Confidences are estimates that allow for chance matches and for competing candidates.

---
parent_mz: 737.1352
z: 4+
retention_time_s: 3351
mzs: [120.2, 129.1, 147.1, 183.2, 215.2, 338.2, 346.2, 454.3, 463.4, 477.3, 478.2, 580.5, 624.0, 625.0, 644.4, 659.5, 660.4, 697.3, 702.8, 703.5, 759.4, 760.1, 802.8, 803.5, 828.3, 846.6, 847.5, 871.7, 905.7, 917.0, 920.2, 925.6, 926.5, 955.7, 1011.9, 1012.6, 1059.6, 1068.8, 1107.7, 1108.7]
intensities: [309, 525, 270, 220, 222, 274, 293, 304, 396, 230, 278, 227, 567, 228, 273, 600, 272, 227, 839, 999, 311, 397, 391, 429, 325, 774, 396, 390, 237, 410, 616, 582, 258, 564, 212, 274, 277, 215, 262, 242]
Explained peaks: 702.8 [y15(2+)], 846.6 [y18(2+)], 920.2 [y19(2+)], 659.5 [y14(2+)], 624.0 [y13(2+)], 129.1 [y1-18], 802.8 [y17(2+)], 759.4 [y16(2+)], 120.2 [imm. F], 454.3 [b5 or b9(2+)], 346.2 [y3], 1059.6 [y22-18(2+)], 147.1 [y1], 1107.7 [b11], 580.5 [y12(2+)], 1068.8 [y22(2+)]
Possible peptides: {"GSPLVLKDPSLFSSLSASSTSSHGSAVAQK": "high"}
Mods: none | Molecular formula: C127H209N35O45 | Theoretical neutral mass: 2944.5142 Da | Mass error: -0.8 ppm | Intensity explained: 45% | Bonds covered: 11 of 29 | Organism: Mus musculus | Neutral mass: 2944.512 Da | Order not shown by the fragments: G1-D8, P9-L11, S19-V27, A28-Q29

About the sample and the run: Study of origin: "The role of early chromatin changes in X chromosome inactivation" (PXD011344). Sample source (organism): Mus musculus. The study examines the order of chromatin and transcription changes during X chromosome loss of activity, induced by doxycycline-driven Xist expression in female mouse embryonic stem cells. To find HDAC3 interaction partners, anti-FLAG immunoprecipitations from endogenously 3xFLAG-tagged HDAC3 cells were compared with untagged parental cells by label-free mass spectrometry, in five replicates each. Proteolysis was carried out with trypsin. MS/MS on Orbitrap Fusion, fragmentation by HCD. Expect fragment mass errors of up to 0.5 m/z.